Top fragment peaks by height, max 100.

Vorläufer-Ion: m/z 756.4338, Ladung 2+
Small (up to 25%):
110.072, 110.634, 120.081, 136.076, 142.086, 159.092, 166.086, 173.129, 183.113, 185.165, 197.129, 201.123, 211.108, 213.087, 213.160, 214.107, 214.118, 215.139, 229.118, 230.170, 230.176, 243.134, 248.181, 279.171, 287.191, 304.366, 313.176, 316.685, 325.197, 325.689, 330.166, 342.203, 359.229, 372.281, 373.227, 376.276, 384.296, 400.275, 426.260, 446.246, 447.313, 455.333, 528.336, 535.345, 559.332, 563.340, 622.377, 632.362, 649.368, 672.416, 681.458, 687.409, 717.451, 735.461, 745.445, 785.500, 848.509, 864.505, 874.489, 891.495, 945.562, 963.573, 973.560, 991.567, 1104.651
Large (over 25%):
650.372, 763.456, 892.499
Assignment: (tmt)-GLYSIEVLELF
Assignment confidence: 99%
Competing matches: none
Calculated monoisotopic mass: 1510.8486 Da | Precursor mass error: +2.9 ppm | Cleavages seen: 10 of 10 | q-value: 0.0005 | From protein: Nucleolar protein 11 (NOL11, Q9H8H0) | Residues: 709-719 | Species: Homo sapiens | Measured neutral mass: 1510.853 Da
Identified fragments: 120.08: imm. F, 136.08: imm. Y, 166.09: y1, 173.13: int(SI-CO), 183.11: int(SI-H2O), 185.17: int(VL-CO), 201.12: int(SI), 211.11: int(EV-H2O), 213.16: int(VL), 215.14: int(IE-CO), 229.12: int(EV), 230.17: tag ion, 243.13: int(IE), 279.17: y2, 287.19: b1, 330.17: int(SIE), 342.20: int(IEV), 372.28: a2, 400.28: b2, 535.35: a3, 563.34: b3, 622.38: a4, 632.36: b4-H2O, 650.37: b4, 735.46: a5, 745.45: b5-H2O, 763.46: b5, 864.51: a6, 874.49: b6-H2O, 892.50: b6, 963.57: a7, 973.56: b7-H2O, 991.57: b7, 1104.65: b8

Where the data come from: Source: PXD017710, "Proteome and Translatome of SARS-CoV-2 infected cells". In terms of species, the sample is from Homo sapiens. Digestion protease: trypsin. Fragmentation by HCD; spectra measured on Q Exactive HF.